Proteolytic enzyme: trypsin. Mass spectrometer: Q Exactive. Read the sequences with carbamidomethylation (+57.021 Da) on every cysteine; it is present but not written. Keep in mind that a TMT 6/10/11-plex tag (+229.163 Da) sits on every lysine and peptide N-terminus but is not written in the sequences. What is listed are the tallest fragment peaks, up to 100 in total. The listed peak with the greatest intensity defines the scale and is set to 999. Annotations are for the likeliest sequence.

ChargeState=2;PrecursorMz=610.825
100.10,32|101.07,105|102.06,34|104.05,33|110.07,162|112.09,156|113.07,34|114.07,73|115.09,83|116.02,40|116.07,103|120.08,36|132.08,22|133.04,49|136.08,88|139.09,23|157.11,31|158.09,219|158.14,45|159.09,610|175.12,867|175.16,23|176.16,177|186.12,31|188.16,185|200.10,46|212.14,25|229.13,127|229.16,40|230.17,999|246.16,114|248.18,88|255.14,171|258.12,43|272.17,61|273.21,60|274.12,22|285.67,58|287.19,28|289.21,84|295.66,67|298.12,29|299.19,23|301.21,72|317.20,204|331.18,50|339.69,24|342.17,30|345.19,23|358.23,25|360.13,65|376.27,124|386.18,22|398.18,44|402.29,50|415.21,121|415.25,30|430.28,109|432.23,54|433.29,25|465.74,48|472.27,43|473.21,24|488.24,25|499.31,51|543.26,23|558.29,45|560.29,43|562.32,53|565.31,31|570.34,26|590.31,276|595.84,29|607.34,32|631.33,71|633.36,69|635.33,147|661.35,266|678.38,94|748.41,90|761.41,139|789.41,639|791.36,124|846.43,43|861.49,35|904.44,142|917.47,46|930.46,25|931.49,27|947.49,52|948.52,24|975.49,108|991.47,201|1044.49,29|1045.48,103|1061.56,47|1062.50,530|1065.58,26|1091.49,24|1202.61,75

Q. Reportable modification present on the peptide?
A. No reportable modification.

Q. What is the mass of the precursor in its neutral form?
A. Evaluating 2 × (m/z − 1.00728) gives 1219.635 Da.

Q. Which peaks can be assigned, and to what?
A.
  175.12 y1
  246.16 y2
  432.23 y3
  560.29 y4
  631.33 y5
  791.36 y6
  904.44 y7
  317.20 b1
  430.28 b2
  590.31 b3
  661.35 b4
  789.41 b5
  975.49 b6
  157.11 y1-18
  158.09 y1-17
  229.13 y2-17
  415.21 y3-17
  543.26 y4-17
  289.21 a1
  402.29 a2
  562.32 a3
  633.36 a4
  761.41 a5
  947.49 a6
  200.10 int AQ
  258.12 int WA
  274.12 int LC
  360.13 int CAQ
  386.18 int AQW
  473.21 int LCAQ
  101.07 Imm-Q
  112.09 Imm-R-17
  133.04 Imm-C(cam)
  159.09 Imm-W
  230.17 tag ion

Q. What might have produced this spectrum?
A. {"SLCAQWAR": "very high, 99%"}